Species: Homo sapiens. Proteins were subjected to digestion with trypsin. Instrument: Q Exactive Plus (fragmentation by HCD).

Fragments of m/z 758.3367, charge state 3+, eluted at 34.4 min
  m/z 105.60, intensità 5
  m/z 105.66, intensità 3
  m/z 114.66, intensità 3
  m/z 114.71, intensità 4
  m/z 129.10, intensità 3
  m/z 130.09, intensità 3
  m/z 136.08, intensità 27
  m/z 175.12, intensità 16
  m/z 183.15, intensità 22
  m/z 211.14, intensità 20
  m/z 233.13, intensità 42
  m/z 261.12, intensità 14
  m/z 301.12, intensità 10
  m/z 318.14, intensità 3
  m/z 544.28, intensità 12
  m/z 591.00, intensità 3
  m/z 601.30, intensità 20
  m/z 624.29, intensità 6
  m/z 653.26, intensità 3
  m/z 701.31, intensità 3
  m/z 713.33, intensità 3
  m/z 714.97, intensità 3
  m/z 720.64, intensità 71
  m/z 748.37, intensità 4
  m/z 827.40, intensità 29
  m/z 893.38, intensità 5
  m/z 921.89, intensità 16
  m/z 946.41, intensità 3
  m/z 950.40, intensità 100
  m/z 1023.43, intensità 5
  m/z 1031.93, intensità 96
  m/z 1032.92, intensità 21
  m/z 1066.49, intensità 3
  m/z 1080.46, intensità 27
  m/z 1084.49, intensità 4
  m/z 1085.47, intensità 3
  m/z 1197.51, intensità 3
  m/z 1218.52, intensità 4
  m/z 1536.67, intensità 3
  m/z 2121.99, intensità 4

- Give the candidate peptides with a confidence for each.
  * LPYGGQC[Carbamidomethyl]RPC[Carbamidomethyl]PC[Carbamidomethyl]PEGPGSQR | very high, 99%

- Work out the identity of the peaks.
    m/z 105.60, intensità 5 unassigned
  m/z 105.66, intensità 3 unassigned
  m/z 114.66, intensità 3 unassigned
  m/z 114.71, intensità 4 unassigned
  m/z 129.10, intensità 3 unassigned
  m/z 130.09, intensità 3 unassigned
  m/z 136.08, intensità 27 Imm-Y
  m/z 175.12, intensità 16 y1
  m/z 183.15, intensità 22 a2
  m/z 211.14, intensità 20 b2
  m/z 233.13, intensità 42 PY-28 internal
  m/z 261.12, intensità 14 PY internal
  m/z 301.12, intensità 10 unassigned
  m/z 318.14, intensità 3 PYG internal
  m/z 544.28, intensità 12 y5
  m/z 591.00, intensità 3 unassigned
  m/z 601.30, intensità 20 y6
  m/z 624.29, intensità 6 unassigned
  m/z 653.26, intensità 3 unassigned
  m/z 701.31, intensità 3 unassigned
  m/z 713.33, intensità 3 unassigned
  m/z 714.97, intensità 3 unassigned
  m/z 720.64, intensità 71 y19^3
  m/z 748.37, intensità 4 unassigned
  m/z 827.40, intensità 29 y8
  m/z 893.38, intensità 5 y15^2
  m/z 921.89, intensità 16 y16^2
  m/z 946.41, intensità 3 unassigned
  m/z 950.40, intensità 100 y17^2
  m/z 1023.43, intensità 5 y18-17^2
  m/z 1031.93, intensità 96 y18^2
  m/z 1032.92, intensità 21 unassigned
  m/z 1066.49, intensità 3 unassigned
  m/z 1080.46, intensità 27 y19^2
  m/z 1084.49, intensità 4 y10
  m/z 1085.47, intensità 3 unassigned
  m/z 1197.51, intensità 3 unassigned
  m/z 1218.52, intensità 4 unassigned
  m/z 1536.67, intensità 3 unassigned
  m/z 2121.99, intensità 4 unassigned